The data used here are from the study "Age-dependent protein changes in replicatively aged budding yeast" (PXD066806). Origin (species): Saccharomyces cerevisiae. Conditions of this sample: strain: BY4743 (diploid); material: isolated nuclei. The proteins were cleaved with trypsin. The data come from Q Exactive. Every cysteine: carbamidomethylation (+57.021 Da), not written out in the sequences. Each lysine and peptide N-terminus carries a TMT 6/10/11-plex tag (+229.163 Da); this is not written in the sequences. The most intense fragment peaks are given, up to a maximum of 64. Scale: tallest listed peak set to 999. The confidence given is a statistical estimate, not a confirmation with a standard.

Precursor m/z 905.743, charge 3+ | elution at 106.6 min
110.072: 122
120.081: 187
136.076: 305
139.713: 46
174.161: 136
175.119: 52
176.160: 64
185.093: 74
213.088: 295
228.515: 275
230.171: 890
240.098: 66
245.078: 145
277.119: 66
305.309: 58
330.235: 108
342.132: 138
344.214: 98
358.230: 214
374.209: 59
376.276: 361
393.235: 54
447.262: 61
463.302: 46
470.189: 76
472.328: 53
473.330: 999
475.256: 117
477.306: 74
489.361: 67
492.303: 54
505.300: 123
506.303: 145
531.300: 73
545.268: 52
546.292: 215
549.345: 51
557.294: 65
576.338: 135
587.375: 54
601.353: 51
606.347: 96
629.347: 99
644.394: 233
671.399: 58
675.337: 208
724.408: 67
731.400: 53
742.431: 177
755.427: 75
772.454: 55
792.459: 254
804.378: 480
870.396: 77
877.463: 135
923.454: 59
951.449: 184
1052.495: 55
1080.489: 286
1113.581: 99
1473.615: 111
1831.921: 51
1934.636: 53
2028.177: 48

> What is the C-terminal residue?
K, lysine.

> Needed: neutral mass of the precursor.
That works out to 2714.207 Da: (m/z − 1.00728) × 3.

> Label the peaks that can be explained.
376.276  y1
473.330  y2
587.375  y3
644.394  y4
772.454  y5
1113.581  y8
557.294  y8++
344.214  b1
475.256  b2
546.292  b3
675.337  b4
804.378  b5
951.449  b6
1080.489  b7
1473.615  b10
755.427  y5-NH3
447.262  a2
923.454  a6
1052.495  a7
185.093  internal PD-CO
213.088  internal PD
245.078  internal DE
277.119  internal EF
342.132  internal DEP
470.189  internal PDEQ
120.081  immonium F
136.076  immonium Y
230.171  cleaved tag

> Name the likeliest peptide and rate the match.
NMAEEFEYDDEPDEQGNPK
Conf.: 99%